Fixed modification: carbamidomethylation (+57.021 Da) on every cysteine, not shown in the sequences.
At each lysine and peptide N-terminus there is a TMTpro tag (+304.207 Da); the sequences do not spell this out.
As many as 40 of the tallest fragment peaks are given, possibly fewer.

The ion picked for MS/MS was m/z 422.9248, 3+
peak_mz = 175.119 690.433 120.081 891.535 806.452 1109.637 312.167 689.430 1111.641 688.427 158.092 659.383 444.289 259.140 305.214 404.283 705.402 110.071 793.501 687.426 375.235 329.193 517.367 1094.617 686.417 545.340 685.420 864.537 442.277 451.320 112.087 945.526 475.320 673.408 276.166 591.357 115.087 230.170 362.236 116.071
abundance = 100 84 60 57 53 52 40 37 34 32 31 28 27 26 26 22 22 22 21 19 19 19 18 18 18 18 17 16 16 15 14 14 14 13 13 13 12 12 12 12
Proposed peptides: {"RFNVAVTR": "99%"}
Modifications: only the fixed ones; Molecular formula: C50[13C]7H96N16[15N]2O14; Share of listed intensity explained: 39%; Bond coverage: 6 of 7; Residues the ladder does not order: V4-A5
Fragment ions:
- y1, 175.119
- y2, 276.166
- y3, 375.235
- y5, 545.340
- y6, 659.383
- y7, 806.452
- y1-NH3, 158.092
- y2-NH3, 259.140
- b2-NH3, 591.357
- b3-NH3, 705.402
- imm R-NH3, 112.087
- imm F, 120.081
- cleaved tag, 305.214

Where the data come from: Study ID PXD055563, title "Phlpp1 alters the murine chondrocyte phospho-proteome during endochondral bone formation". Sample: Mus musculus. Sample details: material: chondrocytes; extract: total protein (unenriched); fraction: 08. Enzyme used for proteolysis: trypsin. These spectra were measured on Orbitrap Fusion Lumos.